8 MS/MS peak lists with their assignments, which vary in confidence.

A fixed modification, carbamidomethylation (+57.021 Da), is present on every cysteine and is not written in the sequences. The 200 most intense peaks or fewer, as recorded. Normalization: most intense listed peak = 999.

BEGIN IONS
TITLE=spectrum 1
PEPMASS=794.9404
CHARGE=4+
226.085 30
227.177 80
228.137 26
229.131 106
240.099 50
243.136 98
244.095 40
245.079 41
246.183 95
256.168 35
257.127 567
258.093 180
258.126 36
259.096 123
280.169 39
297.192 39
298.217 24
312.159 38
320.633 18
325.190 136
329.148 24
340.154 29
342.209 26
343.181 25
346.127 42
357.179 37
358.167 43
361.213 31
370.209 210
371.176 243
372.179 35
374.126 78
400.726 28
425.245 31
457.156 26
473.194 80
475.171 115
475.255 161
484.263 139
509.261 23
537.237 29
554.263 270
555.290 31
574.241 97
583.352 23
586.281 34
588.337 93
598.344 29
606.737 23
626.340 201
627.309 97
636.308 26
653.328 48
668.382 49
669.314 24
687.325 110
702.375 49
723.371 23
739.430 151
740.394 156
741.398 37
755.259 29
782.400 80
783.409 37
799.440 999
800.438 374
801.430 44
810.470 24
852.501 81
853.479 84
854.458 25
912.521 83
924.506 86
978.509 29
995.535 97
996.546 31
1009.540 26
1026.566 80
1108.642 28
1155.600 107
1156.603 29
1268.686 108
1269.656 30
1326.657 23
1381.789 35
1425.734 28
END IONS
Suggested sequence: NAALPCILAALLTDEEVILENIPNINDVK selected as M+1, 99%
Peak annotations: [(246.183, "y2 +VK"), (361.213, "y3 +D"), (475.255, "y4 +N"), (588.337, "y5 +I"), (702.375, "y6 +N"), (799.440, "y7 +P"), (912.521, "y8 +I"), (1026.566, "y9 +N"), (1155.600, "y10 +E"), (1268.686, "y11 +L"), (1381.789, "y12 +I"), (257.127, "b3 +NAA"), (370.209, "b4 +L"), (627.309, "b6 +PC"), (740.394, "b7 +I"), (853.479, "b8 +L"), (924.506, "b9 +A"), (995.535, "b10 +A"), (1108.642, "b11 +L"), (343.181, "y6-NH3++"), (782.400, "y7-NH3"), (1009.540, "y9-NH3"), (626.340, "y11-NH3++"), (240.099, "b3-NH3"), (723.371, "b7-NH3"), (978.509, "b10-NH3"), (229.131, "a3"), (226.085, "EN-H2O internal"), (227.177, "IL internal"), (228.137, "NI internal"), (243.136, "LE internal"), (244.095, "EN internal"), (245.079, "DE internal"), (256.168, "AAL internal"), (258.093, "PC internal"), (259.096, "EE internal"), (298.217, "ILA internal"), (325.190, "NIP internal"), (329.148, "NDV internal"), (340.154, "EEV-H2O internal"), (342.209, "EVI internal"), (346.127, "TDE internal"), (357.179, "LEN internal"), (358.167, "EEV internal"), (371.176, "LPC internal"), (374.126, "DEE internal"), (473.194, "DEEV internal"), (475.171, "TDEE internal"), (484.263, "LPCI internal"), (554.263, "PNIND internal"), (653.328, "PNINDV internal"), (258.126, "b3 13C"), (372.179, "LPC internal 13C"), (741.398, "b7 13C"), (783.409, "y7-NH3 13C"), (800.438, "y7 13C"), (801.430, "y7 13C2"), (996.546, "b10 13C"), (1156.603, "y10 13C")]

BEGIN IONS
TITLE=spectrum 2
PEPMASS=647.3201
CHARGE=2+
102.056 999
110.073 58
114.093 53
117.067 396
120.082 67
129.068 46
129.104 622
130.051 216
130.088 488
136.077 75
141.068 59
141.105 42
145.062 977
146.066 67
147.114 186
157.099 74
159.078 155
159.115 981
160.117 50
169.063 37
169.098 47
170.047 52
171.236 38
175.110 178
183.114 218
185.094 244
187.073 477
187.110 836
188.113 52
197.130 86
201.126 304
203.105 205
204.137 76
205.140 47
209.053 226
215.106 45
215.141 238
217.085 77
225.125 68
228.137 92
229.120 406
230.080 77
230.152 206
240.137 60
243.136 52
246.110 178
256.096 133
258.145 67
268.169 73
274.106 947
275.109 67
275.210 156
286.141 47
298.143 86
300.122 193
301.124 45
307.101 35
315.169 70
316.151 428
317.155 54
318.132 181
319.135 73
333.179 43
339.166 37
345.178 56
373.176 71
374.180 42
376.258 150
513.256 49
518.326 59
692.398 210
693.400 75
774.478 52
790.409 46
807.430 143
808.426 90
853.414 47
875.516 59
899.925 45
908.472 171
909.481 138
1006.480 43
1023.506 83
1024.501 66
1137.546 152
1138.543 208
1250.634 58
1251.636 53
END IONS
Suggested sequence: none found

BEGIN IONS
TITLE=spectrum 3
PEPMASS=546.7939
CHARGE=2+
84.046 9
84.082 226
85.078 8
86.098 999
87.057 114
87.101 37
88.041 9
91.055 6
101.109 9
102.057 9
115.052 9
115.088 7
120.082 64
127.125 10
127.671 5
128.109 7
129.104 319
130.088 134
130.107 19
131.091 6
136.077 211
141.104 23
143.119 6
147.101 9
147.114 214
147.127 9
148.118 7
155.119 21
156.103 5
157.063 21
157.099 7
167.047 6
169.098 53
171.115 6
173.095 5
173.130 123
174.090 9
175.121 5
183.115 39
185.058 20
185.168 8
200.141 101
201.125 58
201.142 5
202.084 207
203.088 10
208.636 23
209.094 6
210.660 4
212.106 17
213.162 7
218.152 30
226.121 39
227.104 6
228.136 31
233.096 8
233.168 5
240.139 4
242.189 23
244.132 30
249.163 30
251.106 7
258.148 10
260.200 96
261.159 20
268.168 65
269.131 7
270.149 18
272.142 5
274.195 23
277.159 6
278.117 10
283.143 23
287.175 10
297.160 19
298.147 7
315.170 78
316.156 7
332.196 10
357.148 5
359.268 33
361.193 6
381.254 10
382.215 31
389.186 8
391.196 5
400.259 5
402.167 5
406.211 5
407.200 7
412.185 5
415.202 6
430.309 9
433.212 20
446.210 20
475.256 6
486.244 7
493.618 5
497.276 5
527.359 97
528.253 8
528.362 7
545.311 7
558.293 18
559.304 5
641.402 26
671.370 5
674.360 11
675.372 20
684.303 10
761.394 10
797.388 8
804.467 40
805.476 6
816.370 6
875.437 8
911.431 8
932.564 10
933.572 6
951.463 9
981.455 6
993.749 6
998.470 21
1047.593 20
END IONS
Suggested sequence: unknown

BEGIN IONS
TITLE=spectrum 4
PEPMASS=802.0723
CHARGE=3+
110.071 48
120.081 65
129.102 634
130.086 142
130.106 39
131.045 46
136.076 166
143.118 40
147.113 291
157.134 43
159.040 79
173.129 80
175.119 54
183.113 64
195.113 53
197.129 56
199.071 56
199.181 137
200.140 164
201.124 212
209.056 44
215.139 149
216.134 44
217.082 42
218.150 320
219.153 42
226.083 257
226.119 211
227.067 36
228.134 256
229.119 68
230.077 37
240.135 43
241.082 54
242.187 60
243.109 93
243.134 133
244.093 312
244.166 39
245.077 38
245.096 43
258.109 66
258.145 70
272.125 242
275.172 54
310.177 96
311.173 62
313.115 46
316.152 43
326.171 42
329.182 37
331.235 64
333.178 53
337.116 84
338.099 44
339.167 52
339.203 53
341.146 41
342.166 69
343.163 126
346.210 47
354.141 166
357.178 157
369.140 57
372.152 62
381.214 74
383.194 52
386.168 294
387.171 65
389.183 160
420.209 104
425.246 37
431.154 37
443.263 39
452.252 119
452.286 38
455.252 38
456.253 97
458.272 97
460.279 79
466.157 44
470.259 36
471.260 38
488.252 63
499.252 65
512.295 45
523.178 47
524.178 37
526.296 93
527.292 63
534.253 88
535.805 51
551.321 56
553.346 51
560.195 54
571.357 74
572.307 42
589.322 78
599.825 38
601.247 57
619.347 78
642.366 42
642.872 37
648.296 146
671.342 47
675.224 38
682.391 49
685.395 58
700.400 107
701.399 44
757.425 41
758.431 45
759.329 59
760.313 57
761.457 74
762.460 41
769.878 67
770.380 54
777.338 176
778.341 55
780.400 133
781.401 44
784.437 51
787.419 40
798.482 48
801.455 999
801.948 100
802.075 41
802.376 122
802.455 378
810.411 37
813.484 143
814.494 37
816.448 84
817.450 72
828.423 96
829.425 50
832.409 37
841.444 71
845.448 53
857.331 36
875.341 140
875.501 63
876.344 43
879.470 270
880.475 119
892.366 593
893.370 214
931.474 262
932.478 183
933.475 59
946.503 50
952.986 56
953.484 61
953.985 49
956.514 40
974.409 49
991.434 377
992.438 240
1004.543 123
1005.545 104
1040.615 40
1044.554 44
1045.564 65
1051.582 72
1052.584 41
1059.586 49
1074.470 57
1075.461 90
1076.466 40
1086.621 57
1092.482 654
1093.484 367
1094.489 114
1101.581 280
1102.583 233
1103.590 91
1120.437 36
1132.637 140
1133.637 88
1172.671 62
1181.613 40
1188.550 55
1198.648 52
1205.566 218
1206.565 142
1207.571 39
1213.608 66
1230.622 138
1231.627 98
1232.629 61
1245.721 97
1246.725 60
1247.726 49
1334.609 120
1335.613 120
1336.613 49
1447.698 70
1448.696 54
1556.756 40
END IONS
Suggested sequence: unidentified

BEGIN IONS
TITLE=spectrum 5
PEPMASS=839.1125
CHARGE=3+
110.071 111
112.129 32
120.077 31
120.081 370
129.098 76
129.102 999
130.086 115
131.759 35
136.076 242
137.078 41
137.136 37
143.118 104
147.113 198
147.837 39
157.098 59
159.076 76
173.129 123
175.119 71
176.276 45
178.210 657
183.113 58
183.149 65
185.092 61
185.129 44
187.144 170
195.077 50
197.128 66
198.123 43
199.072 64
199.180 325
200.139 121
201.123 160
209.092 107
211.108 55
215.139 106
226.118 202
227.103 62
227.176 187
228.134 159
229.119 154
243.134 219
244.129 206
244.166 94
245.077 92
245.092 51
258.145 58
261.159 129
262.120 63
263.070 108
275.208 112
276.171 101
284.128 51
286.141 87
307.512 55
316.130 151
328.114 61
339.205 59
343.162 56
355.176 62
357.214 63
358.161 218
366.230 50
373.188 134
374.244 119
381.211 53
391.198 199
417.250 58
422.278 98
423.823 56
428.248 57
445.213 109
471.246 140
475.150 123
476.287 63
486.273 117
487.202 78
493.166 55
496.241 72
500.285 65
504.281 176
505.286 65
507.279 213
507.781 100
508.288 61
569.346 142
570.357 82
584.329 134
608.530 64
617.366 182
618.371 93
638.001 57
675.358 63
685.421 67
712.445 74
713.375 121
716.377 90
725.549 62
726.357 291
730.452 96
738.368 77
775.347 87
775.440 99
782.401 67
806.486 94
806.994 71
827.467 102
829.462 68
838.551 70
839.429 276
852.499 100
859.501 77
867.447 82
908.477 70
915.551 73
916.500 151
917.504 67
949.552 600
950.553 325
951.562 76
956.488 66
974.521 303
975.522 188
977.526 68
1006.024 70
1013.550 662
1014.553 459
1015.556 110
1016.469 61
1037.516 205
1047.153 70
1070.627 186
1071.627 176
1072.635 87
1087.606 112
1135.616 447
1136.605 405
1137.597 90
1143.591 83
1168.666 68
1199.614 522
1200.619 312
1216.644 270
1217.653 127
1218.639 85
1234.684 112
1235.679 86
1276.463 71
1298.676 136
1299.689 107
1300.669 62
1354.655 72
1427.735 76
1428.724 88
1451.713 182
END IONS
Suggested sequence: DKFLLLEDLEVGEPSLM[+15.9949]FFKK selected as M+1, 99%
Peak annotations: [(147.113, "y1 +K"), (275.208, "y2 +K"), (422.278, "y3 +F"), (569.346, "y4 +F"), (716.377, "y5 +M[+15.9949]"), (829.462, "y6 +L"), (916.500, "y7 +S"), (1013.550, "y8 +P"), (507.279, "y8++"), (1199.614, "y10 +GE"), (1298.676, "y11 +V"), (1427.735, "y12 +E"), (1006.024, "y17++"), (244.129, "b2 +DK"), (391.198, "b3 +F"), (504.281, "b4 +L"), (617.366, "b5 +L"), (730.452, "b6 +L"), (859.501, "b7 +E"), (974.521, "b8 +D"), (1087.606, "b9 +L"), (1216.644, "b10 +E"), (129.102, "y1-H2O"), (130.086, "y1-NH3"), (852.499, "y7-CH4SO"), (949.552, "y8-CH4SO"), (1135.616, "y10-CH4SO"), (1234.684, "y11-CH4SO"), (226.118, "b2-H2O"), (227.103, "b2-NH3"), (373.188, "b3-H2O"), (486.273, "b4-H2O"), (712.445, "b6-H2O"), (357.214, "b6-NH3++"), (476.287, "a4"), (284.128, "GEP internal"), (286.141, "EVG internal"), (358.161, "LED internal"), (374.244, "FLL internal"), (445.213, "PSLM[+15.9949] internal"), (471.246, "LLED internal"), (487.202, "EDLE internal"), (120.081, "imm. F"), (505.286, "b4 13C"), (507.781, "y8++ 13C"), (508.288, "y8++ 13C2"), (570.357, "y4 13C"), (618.371, "b5 13C"), (917.504, "y7 13C"), (950.553, "y8-CH4SO 13C"), (951.562, "y8-CH4SO 13C2"), (975.522, "b8 13C"), (1014.553, "y8 13C"), (1015.556, "y8 13C2"), (1136.605, "y10-CH4SO 13C"), (1137.597, "y10-CH4SO 13C2"), (1200.619, "y10 13C"), (1217.653, "b10 13C"), (1218.639, "b10 13C2"), (1235.679, "y11-CH4SO 13C"), (1299.689, "y11 13C"), (1428.724, "y12 13C")]

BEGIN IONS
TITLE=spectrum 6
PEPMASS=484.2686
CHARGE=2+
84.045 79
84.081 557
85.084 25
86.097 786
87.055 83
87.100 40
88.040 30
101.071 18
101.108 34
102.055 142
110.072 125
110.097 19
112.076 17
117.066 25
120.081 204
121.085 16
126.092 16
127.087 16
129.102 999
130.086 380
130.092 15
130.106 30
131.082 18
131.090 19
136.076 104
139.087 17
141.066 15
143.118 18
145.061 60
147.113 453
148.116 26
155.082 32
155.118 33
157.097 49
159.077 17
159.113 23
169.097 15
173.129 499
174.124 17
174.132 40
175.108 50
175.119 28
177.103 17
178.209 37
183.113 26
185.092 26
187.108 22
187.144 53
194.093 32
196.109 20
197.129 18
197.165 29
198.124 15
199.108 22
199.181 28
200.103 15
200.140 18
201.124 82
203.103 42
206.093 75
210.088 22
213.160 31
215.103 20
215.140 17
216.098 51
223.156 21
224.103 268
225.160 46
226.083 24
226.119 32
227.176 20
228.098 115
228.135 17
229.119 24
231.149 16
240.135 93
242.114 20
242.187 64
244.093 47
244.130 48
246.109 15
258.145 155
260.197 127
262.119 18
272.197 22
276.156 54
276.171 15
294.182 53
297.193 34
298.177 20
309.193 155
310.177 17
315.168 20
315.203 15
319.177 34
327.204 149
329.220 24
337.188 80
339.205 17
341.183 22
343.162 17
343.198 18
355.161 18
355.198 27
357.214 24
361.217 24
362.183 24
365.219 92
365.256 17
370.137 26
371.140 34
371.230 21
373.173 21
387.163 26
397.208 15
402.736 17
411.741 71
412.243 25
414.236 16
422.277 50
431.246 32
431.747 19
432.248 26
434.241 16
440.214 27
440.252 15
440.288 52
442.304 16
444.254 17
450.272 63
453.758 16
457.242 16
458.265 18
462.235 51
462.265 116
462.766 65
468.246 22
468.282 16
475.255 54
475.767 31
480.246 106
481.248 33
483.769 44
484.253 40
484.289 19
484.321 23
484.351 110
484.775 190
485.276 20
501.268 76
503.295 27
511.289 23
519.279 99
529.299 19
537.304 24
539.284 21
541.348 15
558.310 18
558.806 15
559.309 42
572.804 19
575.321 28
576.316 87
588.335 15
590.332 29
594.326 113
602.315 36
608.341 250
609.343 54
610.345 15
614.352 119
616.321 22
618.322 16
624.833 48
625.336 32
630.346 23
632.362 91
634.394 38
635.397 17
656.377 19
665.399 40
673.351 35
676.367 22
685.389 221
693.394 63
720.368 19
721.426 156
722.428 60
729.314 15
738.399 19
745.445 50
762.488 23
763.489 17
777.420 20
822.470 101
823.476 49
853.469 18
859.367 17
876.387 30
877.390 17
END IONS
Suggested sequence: [+42.0106]-TTIKDAFK selected as M+2, 90%
Peak annotations: [(147.113, "y1 +K"), (294.182, "y2 +F"), (365.219, "y3 +A"), (480.246, "y4 +D"), (608.341, "y5 +K"), (721.426, "y6 +I"), (361.217, "y6++"), (822.470, "y7 +T"), (411.741, "y7++"), (129.102, "y1-H2O"), (130.086, "y1-NH3"), (276.171, "y2-H2O"), (462.235, "y4-H2O"), (590.332, "y5-H2O"), (402.736, "y7-H2O++"), (468.282, "b4-H2O"), (315.168, "KDA internal"), (357.214, "IKD internal"), (458.265, "TIKD internal"), (84.081, "imm. K-NH3"), (86.097, "imm. L/I"), (88.040, "imm. D"), (101.108, "imm. K"), (120.081, "imm. F"), (85.084, "imm. K-NH3 13C"), (87.100, "imm. L/I 13C"), (121.085, "imm. F 13C"), (130.106, "y1-H2O 13C"), (148.116, "y1 13C"), (412.243, "y7++ 13C"), (481.248, "y4 13C"), (609.343, "y5 13C"), (610.345, "y5 13C2"), (722.428, "y6 13C"), (823.476, "y7 13C")]

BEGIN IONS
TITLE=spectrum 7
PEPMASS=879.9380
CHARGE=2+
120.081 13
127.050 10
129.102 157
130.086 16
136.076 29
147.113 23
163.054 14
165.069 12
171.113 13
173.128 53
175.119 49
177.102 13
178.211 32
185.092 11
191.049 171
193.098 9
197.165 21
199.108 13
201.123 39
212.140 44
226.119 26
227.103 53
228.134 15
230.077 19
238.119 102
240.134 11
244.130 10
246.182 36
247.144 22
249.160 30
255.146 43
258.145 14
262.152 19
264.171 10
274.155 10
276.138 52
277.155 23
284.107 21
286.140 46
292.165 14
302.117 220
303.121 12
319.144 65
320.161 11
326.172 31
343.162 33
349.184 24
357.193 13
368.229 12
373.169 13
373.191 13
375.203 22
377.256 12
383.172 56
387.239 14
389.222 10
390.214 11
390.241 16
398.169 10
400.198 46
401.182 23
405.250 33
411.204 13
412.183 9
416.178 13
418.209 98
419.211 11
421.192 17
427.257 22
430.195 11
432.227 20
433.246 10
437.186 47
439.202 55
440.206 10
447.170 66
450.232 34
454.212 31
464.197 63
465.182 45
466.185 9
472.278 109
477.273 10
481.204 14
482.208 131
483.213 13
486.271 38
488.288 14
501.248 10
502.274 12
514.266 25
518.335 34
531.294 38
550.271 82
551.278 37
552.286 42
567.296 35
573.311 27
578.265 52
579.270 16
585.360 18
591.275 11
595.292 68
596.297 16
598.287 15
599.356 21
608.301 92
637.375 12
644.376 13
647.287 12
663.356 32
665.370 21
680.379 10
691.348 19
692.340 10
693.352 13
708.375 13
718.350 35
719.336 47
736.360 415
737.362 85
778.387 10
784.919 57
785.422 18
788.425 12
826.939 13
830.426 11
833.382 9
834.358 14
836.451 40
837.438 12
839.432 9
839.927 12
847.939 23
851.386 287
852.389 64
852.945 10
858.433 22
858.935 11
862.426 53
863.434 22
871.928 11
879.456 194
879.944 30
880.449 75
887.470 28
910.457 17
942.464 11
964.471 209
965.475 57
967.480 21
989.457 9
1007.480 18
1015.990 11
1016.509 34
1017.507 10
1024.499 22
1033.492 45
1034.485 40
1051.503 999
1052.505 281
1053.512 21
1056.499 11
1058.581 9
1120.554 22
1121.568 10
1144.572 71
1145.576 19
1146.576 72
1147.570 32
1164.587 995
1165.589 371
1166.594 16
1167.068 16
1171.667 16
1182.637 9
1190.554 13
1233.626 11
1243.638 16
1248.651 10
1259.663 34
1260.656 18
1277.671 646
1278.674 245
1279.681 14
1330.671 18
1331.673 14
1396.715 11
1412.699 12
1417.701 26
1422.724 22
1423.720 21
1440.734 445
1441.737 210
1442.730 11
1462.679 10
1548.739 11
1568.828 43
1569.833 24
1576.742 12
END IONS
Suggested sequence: [+42.0106]-M[+15.9949]KYILSIDQGTTSSR selected as M+1, 90%
Peak annotations: [(175.119, "y1 +R"), (262.152, "y2 +S"), (349.184, "y3 +S"), (450.232, "y4 +T"), (608.301, "y6 +GT"), (736.360, "y7 +Q"), (851.386, "y8 +D"), (964.471, "y9 +I"), (1051.503, "y10 +S"), (1164.587, "y11 +L"), (1277.671, "y12 +I"), (1440.734, "y13 +Y"), (1568.828, "y14 +K"), (784.919, "y14++"), (432.227, "y4-H2O"), (591.275, "y6-NH3"), (718.350, "y7-H2O"), (719.336, "y7-NH3"), (833.382, "y8-H2O"), (834.358, "y8-NH3"), (1033.492, "y10-H2O"), (1146.576, "y11-H2O"), (1259.663, "y12-H2O"), (1422.724, "y13-H2O"), (173.128, "LS-CO internal"), (201.123, "LS internal"), (249.160, "YI-CO internal"), (264.171, "KY-CO internal"), (277.155, "YI internal"), (292.165, "KY internal"), (390.241, "YIL internal"), (405.250, "KYI internal"), (477.273, "YILS internal"), (518.335, "KYIL internal"), (136.076, "imm. Y"), (737.362, "y7 13C"), (785.422, "y14++ 13C"), (852.389, "y8 13C"), (965.475, "y9 13C"), (1034.485, "y10-H2O 13C"), (1052.505, "y10 13C"), (1053.512, "y10 13C2"), (1147.570, "y11-H2O 13C"), (1165.589, "y11 13C"), (1166.594, "y11 13C2"), (1260.656, "y12-H2O 13C"), (1278.674, "y12 13C"), (1279.681, "y12 13C2"), (1423.720, "y13-H2O 13C"), (1441.737, "y13 13C"), (1442.730, "y13 13C2"), (1569.833, "y14 13C")]

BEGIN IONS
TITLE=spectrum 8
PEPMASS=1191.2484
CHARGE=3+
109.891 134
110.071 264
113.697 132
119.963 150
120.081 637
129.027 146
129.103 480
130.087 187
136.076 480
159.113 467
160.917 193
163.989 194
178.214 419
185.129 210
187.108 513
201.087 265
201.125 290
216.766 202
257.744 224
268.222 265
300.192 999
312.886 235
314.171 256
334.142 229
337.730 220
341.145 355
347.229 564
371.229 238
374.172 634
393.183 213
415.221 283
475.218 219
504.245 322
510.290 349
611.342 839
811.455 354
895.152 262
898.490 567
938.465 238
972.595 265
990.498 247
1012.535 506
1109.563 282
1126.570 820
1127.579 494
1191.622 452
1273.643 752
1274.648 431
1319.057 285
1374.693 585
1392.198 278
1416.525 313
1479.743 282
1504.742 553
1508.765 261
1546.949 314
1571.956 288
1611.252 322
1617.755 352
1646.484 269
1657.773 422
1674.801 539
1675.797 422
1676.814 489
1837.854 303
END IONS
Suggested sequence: unidentified

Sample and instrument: Sample from Borreliella burgdorferi.